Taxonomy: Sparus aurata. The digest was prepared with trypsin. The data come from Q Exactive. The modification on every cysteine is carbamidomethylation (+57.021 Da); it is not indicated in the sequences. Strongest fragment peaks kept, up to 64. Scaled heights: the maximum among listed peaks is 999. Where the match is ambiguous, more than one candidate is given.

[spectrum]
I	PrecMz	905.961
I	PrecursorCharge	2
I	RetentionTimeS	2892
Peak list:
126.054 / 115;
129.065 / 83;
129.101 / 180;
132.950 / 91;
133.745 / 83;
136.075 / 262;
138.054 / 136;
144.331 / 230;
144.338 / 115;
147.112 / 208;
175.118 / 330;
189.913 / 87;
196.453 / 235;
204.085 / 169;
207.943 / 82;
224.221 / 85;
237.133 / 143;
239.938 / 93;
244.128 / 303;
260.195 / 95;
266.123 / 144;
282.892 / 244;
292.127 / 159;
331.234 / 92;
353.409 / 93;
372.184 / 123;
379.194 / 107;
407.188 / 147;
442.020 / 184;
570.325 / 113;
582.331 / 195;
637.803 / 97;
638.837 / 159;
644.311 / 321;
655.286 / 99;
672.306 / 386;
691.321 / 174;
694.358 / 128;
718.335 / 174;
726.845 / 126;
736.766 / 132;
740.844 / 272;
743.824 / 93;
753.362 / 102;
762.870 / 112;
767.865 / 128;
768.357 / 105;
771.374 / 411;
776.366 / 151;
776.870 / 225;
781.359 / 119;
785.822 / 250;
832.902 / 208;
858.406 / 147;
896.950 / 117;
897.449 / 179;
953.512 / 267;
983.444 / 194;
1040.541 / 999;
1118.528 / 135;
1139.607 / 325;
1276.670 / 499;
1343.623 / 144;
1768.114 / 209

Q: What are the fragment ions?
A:
y1+ +K: 147.112
y2+ +I: 260.195
y3+ +A: 331.234
y6+ +GGH: 582.331
y10+: 953.512
y11+ +S: 1040.541
y12+ +V: 1139.607
y13+ +H: 1276.670
y13++: 638.837
b3+ +SGV: 244.128
b4+ +Y: 407.188
b6+ +QH: 672.306
b7+ +V: 771.374
b8+ +S: 858.406
b14+: 1343.623
b15++ +H: 740.844
b16++ +A: 776.366
b17++ +I: 832.902
y1-H2O+: 129.101
y14-NH3++: 694.358
b7-H2O+: 753.362
a4+: 379.194
a6+: 644.311
precursor-H2O++: 896.950
precursor-NH3++: 897.449
internal HV: 237.133
internal QH: 266.123
internal YQ: 292.127
internal GSQV: 372.184
imm Y: 136.075
b16++ isotope: 776.870

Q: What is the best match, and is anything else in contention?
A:
1) SGVYQHVSGSQVGGHAIK (prob. 99%)